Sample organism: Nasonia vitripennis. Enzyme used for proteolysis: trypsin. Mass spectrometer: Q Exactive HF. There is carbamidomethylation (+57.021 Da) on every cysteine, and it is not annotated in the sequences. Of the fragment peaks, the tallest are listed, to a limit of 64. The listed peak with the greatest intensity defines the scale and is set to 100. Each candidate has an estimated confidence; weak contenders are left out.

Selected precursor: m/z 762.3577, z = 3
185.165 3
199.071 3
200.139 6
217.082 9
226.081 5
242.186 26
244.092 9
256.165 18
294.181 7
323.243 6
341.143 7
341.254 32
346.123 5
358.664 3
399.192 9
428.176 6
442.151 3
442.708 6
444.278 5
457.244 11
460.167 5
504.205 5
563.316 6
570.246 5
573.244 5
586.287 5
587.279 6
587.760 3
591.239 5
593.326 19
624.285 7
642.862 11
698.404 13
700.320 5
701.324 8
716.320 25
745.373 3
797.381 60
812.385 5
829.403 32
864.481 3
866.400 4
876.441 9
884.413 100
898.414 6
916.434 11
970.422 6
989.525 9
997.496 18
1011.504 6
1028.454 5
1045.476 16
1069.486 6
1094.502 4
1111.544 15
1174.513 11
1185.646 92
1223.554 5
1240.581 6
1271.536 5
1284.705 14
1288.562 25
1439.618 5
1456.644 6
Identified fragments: y2 (294.181), y3 (457.244), y4 (586.287), y5 (700.320), y6 (797.381), y6^2 (399.192), y7 (884.413), y7^2 (442.708), y8 (997.496), y9 (1111.544), y10 (1240.581), y12 (1456.644), b6 (587.279), b7 (716.320), b7^2 (358.664), b8 (829.403), b9 (916.434), b10 (1045.476), b11 (1174.513), b11^2 (587.760), b12 (1288.562), b13^2 (701.324), y7-18 (866.400), y9-17 (1094.502), y10-17 (1223.554), y12-17 (1439.618), b6-17 (570.246), b8-17 (812.385), b9-18 (898.414), b10-17 (1028.454), b12-17 (1271.536), int. ES-18 (199.071), int. ES (217.082), int. NE-18 (226.081), int. NE (244.092), int. PNE (341.143), int. SEE (346.123), int. SPNE (428.176), int. SEEN (460.167), int. PNEY (504.205)
Proposed sequence: KESAGNEISEENISPNEYFK
Confidence: firm, 99%
Precursor error: +0.8 ppm | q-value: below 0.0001 | Protein: Lysine--tRNA ligase (100114247, A0A7M7IQY8) | Residues: 74-93 | Organism: Nasonia vitripennis